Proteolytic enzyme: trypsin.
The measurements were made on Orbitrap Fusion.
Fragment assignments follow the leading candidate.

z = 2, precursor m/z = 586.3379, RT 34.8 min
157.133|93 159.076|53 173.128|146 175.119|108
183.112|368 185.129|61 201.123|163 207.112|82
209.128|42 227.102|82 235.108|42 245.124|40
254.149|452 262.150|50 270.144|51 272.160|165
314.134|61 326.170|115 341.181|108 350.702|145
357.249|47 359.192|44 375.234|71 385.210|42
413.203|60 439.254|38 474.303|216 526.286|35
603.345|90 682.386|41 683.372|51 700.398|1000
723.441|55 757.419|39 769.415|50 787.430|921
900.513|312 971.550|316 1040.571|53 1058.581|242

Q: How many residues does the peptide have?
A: It has 11 residues.

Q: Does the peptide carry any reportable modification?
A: Negative.

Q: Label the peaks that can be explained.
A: y1 +R 175.119; y2 +S 262.150; y3 +I 375.234; y4 +V 474.303; y5 +E 603.345; y6 +P 700.398; y6(2+) 350.702; y7 +S 787.430; y8 +L 900.513; y9 +A 971.550; y10 +S 1058.581; b2 +LS 201.123; b3 +A 272.160; y2-17 245.124; y6-18 682.386; y6-17 683.372; y7-18 769.415; y7-18(2+) 385.210; y10-18 1040.571; b2-18 183.112; b3-18 254.149; a2 173.128; internal AL-28 157.133; internal SA 159.076; internal AL 185.129; internal PE 227.102; internal SPE 314.134; internal PEV 326.170; internal SALS 359.192; internal SPEV 413.203; internal PEVI 439.254; internal PEVIS 526.286

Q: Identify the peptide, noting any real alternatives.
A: LSALSPEVISR
Match confidence: 99%
Not ruled out: none in contention